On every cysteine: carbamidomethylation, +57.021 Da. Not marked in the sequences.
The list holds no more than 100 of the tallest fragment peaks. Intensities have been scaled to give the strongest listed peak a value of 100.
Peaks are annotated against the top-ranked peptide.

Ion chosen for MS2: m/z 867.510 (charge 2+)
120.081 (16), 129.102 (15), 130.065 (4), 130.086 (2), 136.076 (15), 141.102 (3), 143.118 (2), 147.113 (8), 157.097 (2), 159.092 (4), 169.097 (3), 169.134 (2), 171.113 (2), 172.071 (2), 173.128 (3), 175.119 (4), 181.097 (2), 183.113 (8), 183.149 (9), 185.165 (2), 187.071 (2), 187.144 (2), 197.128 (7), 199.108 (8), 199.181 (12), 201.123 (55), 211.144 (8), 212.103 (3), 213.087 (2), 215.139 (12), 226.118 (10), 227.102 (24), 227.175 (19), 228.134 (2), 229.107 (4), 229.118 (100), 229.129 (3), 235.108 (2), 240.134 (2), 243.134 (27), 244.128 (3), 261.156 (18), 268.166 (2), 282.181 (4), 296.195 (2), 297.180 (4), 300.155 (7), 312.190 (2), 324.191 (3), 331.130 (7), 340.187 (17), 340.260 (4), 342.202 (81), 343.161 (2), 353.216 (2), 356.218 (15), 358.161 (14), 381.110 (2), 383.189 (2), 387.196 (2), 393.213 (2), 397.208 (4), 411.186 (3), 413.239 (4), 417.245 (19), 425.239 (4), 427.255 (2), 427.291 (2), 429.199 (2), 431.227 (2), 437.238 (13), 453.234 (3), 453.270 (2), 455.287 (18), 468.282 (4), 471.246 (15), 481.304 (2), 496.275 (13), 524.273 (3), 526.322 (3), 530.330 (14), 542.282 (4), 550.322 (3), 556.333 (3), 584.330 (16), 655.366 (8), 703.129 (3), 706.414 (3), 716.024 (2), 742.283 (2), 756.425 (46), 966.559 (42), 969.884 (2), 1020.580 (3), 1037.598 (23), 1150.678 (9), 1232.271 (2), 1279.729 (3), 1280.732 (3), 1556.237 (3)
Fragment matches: y1 +K = 147.113, y2 +N = 261.156, y4 +GV = 417.245, y5 +I = 530.330, y7 +PE = 756.425, y9 +PI = 966.559, y10 +A = 1037.598, y11 +I = 1150.678, y12 +E = 1279.729, b2 +DL = 229.118, b3 +L = 342.202, b4 +I = 455.287, b5 +E = 584.330, y1-H2O = 129.102, y1-NH3 = 130.086, y2-NH3 = 244.128, y10-NH3 = 1020.580, b3-H2O = 324.191, a2 = 201.123, a4 = 427.291, a5 = 556.333, int AP-CO = 141.102, int IG-CO = 143.118, int GV = 157.097, int AP = 169.097, int IG = 171.113, int PI-CO = 183.149, int PE-CO = 199.108, int LL-CO = 199.181, int PI = 211.144, int IE-CO = 215.139, int PE = 227.102, int LL = 227.175, int IE = 243.134, int IAP = 282.181, int EIG = 300.155, int IPE = 340.187, int LLI = 340.260, int LIE = 356.218, int PEIG = 397.208, int IEIA = 427.255, int PIPE = 437.238, int IPEI = 453.270, int PEIGV = 496.275, int PIPEI = 550.322, y12 13C = 1280.732
Hits: {"DLLIEIAPIPEIGVNK": "uncertain", "DLLIEIAPLPEIGVNK": "uncertain"}
Neutral mass: 1733.005 Da

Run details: Proteins were digested with trypsin. Setup: Q Exactive, HCD.